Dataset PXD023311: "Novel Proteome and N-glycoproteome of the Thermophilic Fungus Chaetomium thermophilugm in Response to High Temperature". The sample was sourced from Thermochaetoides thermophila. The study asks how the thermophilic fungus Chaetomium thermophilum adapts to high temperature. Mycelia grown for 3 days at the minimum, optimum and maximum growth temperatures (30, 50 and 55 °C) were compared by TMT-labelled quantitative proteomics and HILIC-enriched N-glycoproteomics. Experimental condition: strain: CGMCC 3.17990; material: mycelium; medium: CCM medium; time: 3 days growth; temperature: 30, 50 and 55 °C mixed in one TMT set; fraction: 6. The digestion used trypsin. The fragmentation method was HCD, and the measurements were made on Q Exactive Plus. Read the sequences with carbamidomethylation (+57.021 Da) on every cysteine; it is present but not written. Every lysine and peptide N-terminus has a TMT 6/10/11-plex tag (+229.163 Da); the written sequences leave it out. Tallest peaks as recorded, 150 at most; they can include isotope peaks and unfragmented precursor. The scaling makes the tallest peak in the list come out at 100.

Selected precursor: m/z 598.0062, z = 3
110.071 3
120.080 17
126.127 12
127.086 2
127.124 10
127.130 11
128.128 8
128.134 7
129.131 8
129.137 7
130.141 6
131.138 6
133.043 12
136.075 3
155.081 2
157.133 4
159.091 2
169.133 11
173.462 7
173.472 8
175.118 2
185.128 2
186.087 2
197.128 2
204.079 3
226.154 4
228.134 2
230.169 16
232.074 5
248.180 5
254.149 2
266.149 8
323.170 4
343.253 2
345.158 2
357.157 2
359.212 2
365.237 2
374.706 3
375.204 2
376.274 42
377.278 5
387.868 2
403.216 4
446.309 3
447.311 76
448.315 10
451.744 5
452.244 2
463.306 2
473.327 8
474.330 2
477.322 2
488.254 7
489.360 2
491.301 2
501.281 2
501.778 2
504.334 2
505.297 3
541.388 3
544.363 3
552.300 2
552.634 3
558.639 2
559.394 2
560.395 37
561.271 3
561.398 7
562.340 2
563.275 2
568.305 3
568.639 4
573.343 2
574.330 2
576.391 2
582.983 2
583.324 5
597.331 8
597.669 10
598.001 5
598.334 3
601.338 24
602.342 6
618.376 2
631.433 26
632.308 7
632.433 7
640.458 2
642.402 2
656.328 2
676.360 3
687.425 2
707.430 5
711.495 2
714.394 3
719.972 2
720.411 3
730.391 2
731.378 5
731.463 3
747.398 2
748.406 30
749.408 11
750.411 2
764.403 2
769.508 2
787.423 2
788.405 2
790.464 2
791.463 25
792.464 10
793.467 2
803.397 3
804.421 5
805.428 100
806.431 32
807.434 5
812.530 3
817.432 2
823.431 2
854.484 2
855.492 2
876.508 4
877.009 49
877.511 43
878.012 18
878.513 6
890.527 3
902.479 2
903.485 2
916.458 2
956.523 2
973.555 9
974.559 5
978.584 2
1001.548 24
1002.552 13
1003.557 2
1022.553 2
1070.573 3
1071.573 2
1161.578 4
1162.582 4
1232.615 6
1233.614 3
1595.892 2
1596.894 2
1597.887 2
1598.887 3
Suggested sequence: EEIFGPVCAIAK
Confidence: 0.99
Competing matches: none found
Matched intensity: 66%; Bond coverage: 11 of 11; Measured neutral mass: 1790.997 Da
Fragment annotation:
120.080 immonium F
126.127 tag reporter
127.086 internal GP-CO
127.124 tag reporter
127.130 tag reporter
128.128 tag reporter
128.134 tag reporter
129.131 tag reporter
129.137 tag reporter
130.141 tag reporter
131.138 tag reporter
133.043 immonium C(cam)
155.081 internal GP
157.133 internal AI-CO
169.133 internal PV-CO
185.128 internal AI
197.128 internal PV
204.079 internal CA-CO
230.169 intact tag
232.074 internal CA
254.149 internal GPV
345.158 internal CAI
357.157 internal PVC
359.212 b1
376.274 y1
377.278 y1 M+1
447.311 y2
448.315 y2 M+1
488.254 b2
560.395 y3
561.398 y3 M+1
573.343 a3
583.324 b3-H2O
601.338 b3
602.342 b3 M+1
631.433 y4
632.433 y4 M+1
720.411 a4
730.391 b4-H2O
748.406 b4
749.408 b4 M+1
750.411 b4 M+2
787.423 b5-H2O
791.463 y5
792.464 y5 M+1
793.467 y5 M+2
805.428 b5
806.431 b5 M+1
807.434 b5 M+2
890.527 y6
902.479 b6
903.485 b6 M+1
973.555 a7
974.559 a7 M+1
1001.548 b7
1002.552 b7 M+1
1003.557 b7 M+2
1161.578 b8
1162.582 b8 M+1
1232.615 b9
1233.614 b9 M+1